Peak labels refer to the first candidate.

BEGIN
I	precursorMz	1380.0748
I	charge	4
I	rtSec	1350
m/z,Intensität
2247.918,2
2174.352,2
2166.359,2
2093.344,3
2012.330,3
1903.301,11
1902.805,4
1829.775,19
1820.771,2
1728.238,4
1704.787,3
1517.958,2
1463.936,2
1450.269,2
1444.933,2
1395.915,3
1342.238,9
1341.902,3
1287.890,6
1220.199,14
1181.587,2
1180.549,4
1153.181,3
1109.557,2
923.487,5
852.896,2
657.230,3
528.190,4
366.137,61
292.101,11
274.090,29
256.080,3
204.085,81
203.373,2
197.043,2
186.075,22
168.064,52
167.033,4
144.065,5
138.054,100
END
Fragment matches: no ion series assigned
Match: unassigned

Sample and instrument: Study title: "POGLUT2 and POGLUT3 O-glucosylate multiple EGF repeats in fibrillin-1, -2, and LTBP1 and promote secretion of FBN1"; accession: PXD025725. The sample is from Homo sapiens. The sample: strain: HEK293T; material: recombinant protein purified from conditioned medium; genotype: wild type; protein: LTBP1. Proteolytic enzyme: trypsin. Spectra from Q Exactive, fragmentation method HCD.